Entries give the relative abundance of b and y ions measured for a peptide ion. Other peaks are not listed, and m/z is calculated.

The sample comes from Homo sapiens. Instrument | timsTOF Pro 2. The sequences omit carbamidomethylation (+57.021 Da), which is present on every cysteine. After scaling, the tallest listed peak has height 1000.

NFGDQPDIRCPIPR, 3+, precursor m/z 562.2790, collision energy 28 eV
- 272.172 = 628 [y2]
- 456.266 = 943 [y7^2+]
- 482.309 = 743 [y4]
- 513.779 = 900 [y8^2+]
- 562.306 = 1000 [y9^2+]
- 626.335 = 872 [y10^2+]
- 642.339 = 143 [y5]
- 683.848 = 529 [y11^2+]
- 712.359 = 857 [y12^2+]

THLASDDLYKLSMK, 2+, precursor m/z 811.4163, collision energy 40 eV
- 239.114 = 110 [b2]
- 278.153 = 154 [y2]
- 352.198 = 396 [b3]
- 365.185 = 1000 [y3]
- 423.235 = 517 [b4]
- 478.269 = 813 [y4]
- 510.267 = 231 [b5]
- 606.364 = 132 [y5]
- 740.321 = 242 [b7]
- 769.428 = 527 [y6]
- 853.405 = 121 [b8]
- 882.512 = 121 [y7]
- 997.539 = 110 [y8]
- 1016.468 = 461 [b9]
- 1199.598 = 417 [y10]
- 1270.635 = 505 [y11]
- 1344.679 = 110 [b12]
- 1383.719 = 583 [y12]

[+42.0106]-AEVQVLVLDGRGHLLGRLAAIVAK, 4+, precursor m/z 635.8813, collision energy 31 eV
- 243.098 = 1000 [b2]
- 317.218 = 305 [y3]
- 342.166 = 817 [b3]
- 470.225 = 902 [b4]
- 569.293 = 792 [b5]
- 682.377 = 293 [b6]
- 986.613 = 134 [y19^2+]

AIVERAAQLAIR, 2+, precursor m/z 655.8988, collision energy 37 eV
- 413.239 = 1000 [b4]
- 569.341 = 344 [b5]
- 600.383 = 359 [y5]
- 640.378 = 875 [b6]
- 671.420 = 922 [y6]
- 742.457 = 484 [y7]
- 839.473 = 547 [b8]
- 952.557 = 391 [b9]
- 1023.595 = 156 [b10]
- 1136.679 = 328 [b11]